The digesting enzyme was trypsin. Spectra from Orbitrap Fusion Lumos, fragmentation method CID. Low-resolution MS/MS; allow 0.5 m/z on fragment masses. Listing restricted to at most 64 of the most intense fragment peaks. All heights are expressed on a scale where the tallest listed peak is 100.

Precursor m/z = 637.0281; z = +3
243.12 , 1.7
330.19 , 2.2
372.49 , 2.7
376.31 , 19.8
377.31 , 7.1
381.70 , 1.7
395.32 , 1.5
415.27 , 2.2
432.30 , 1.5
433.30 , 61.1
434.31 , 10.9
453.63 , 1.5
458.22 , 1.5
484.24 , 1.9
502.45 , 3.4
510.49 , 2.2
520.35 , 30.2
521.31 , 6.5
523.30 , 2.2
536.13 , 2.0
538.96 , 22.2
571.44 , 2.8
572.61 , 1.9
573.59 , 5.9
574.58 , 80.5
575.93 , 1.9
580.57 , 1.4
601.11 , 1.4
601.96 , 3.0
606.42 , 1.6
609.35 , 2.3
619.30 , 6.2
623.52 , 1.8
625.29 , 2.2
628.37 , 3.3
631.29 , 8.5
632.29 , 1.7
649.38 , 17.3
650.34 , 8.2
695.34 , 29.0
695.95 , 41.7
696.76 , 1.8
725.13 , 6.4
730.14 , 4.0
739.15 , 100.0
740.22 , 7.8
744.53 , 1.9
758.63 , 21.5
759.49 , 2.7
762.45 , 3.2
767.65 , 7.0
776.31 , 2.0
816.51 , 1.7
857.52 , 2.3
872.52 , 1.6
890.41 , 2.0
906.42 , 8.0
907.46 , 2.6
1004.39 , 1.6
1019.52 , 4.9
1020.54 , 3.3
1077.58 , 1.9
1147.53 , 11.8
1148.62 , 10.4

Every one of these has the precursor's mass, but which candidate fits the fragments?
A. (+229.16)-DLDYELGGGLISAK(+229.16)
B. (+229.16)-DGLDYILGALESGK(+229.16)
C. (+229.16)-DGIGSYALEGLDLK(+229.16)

B

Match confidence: 99%
Annotated peaks:
| m/z | ion |
|---|---|
| 376.31 | y_1 |
| 377.31 | y_1 13C |
| 415.27 | y_2-H2O |
| 433.30 | y_2 |
| 434.31 | y_2 13C |
| 510.49 | b_7(2+) |
| 520.35 | y_3 |
| 521.31 | y_3 13C |
| 538.96 | b_8(2+) |
| 574.58 | b_9(2+) |
| 649.38 | y_4 |
| 650.34 | y_4 13C |
| 695.34 | b_11(2+) |
| 739.15 | b_12(2+) |
| 758.63 | b_13-H2O(2+) |
| 762.45 | y_5 |
| 906.42 | b_6 |
| 907.46 | b_6 13C |
| 1019.52 | b_7 |
| 1020.54 | b_7 13C |
| 1147.53 | b_9 |
| 1148.62 | b_9 13C |